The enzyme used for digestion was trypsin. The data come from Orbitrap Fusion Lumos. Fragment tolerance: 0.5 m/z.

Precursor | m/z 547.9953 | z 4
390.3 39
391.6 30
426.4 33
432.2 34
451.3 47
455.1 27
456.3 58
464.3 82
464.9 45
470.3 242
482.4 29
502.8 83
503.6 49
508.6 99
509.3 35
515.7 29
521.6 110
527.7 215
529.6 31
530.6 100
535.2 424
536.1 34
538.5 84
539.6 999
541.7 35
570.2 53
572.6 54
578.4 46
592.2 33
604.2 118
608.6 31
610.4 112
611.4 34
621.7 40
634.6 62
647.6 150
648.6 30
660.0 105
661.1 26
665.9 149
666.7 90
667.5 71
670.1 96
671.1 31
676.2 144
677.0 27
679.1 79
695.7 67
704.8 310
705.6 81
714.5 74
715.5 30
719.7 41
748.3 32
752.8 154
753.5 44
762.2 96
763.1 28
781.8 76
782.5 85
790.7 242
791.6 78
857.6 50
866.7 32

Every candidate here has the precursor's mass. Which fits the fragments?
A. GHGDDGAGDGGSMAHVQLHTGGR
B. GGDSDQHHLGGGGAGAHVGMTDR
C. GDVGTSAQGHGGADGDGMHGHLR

A. Looking at matched b and y ions, we get 24 for A, 5 for B and 4 for C.

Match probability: 0.99
What each peak is: 538.5: y10²⁺; 604.2: y11²⁺ +M; 647.6: y12²⁺ +S; 676.2: y13²⁺ +G; 704.8: y14²⁺ +G; 470.3: y14³⁺; 762.2: y15²⁺ +D; 790.7: y16²⁺ +G; 482.4: b5; 539.6: b6 +G; 610.4: b7 +A; 782.5: b9 +GD; 527.7: y5 or y16³⁺; 611.4: b7 isotope